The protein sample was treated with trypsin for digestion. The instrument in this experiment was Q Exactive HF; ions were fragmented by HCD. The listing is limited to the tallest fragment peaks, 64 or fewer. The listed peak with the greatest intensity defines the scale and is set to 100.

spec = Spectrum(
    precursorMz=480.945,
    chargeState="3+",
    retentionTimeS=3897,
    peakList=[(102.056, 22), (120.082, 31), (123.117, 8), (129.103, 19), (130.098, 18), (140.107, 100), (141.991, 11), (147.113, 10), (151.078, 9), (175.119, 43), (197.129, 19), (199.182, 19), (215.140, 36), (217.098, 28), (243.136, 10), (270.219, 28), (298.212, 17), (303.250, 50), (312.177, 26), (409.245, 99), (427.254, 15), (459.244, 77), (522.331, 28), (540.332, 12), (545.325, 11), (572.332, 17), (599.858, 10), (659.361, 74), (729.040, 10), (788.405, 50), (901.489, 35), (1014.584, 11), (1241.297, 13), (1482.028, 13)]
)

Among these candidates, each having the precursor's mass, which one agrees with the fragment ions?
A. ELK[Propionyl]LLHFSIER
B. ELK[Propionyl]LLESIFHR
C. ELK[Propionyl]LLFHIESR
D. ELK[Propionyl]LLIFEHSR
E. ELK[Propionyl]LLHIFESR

Candidate B. Matching b and y ions: 8 for A, 12 for B, 8 for C, 8 for D and 8 for E.

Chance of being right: 0.90
Explained peaks:
| m/z | ion |
|---|---|
| 175.119 | y(1) |
| 312.177 | y(2) |
| 459.244 | y(3) |
| 572.332 | y(4) |
| 659.361 | y(5) |
| 788.405 | y(6) |
| 901.489 | y(7) |
| 1014.584 | y(8) |
| 599.858 | y(9) 2+ |
| 243.136 | b(2) |
| 427.254 | b(3) |
| 540.332 | b(4) |
| 409.245 | b(3)-H2O |
| 522.331 | b(4)-H2O |
| 102.056 | a(1) |
| 215.140 | a(2) |
| 270.219 | int LK[Propionyl]-CO |
| 298.212 | int LK[Propionyl] |
| 120.082 | imm(F) |